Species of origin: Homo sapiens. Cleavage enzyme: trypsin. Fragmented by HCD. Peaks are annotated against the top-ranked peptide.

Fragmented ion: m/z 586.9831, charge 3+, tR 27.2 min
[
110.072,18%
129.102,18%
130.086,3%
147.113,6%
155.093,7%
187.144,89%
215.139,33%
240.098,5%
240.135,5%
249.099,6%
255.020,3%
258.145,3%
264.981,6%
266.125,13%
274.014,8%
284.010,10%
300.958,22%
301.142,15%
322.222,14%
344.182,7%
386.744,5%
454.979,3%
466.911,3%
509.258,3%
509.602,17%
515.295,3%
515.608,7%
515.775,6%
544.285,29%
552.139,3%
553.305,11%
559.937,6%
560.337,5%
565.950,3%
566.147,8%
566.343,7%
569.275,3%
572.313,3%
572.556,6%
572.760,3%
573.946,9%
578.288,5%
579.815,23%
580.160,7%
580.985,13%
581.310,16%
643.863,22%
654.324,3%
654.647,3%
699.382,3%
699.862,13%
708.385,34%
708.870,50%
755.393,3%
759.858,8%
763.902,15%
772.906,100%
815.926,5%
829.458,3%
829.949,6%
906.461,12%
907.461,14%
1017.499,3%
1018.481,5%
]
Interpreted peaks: 147.113 is y1 +K; 322.222 is y5(2+); 386.744 is y6(2+) +E; 515.295 is y8(2+) +QE; 579.815 is y9(2+) +E; 643.863 is y10(2+) +K; 708.385 is y11(2+) +E; 772.906 is y12(2+) +E; 515.608 is y12(3+); 553.305 is y13(3+) +L; 215.139 is b2 +TL; 344.182 is b3 +E; 129.102 is y1-H2O; 130.086 is y1-NH3; 699.382 is y11-H2O(2+); 763.902 is y12-H2O(2+); 187.144 is a2; 580.985 is p-H2O(3+); 581.310 is p-NH3(3+); 240.135 is internal EK-H2O; 258.145 is internal EK
Leading candidate: TLEEKEQEEARLRK (confident, 99%)
Modified residues: none; Species: Homo sapiens; Neutral mass: 1757.927 Da; Residues the ladder does not order: Q7-E8, A10-R13